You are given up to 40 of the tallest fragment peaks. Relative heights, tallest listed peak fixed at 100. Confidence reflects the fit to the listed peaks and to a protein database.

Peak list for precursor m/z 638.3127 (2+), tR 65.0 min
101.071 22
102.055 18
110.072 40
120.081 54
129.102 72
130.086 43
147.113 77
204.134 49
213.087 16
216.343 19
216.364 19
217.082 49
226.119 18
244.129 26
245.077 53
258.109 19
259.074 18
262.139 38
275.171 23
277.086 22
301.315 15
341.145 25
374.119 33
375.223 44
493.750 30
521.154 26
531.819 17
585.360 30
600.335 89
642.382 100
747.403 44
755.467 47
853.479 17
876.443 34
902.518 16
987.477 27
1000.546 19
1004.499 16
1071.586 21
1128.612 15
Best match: DEEM[Oxidation]IGPILDK (0.99)
Chemical formula: C54H90N12O21S
Intensity explained: 51%
Backbone bonds with an ion: 8 of 10
Source protein: Obg-like ATPase 1 (Ola1, Q9CZ30)
Protein positions: 156-166
Precursor neutral mass: 1274.611 Da
Order not shown by the fragments: D1-E2, P7-I8
Fragment matches: imm(E) 102.055; y1-H2O 129.102; y1-NH3 130.086; y1 147.113; a2 217.082; y2-H2O 244.129; b2 245.077; internal EM[Oxidation]-H2O 259.074; y2 262.139; internal EM[Oxidation] 277.086; b3 374.119; y3 375.223; b4 521.154; y5 585.360; y6 642.382; y7 755.467

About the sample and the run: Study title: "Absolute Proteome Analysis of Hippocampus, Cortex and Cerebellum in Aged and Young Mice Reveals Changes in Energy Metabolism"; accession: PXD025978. Sample: Mus musculus. Proteins were proteolysed with trypsin. Spectra from Q Exactive HF, fragmentation method HCD.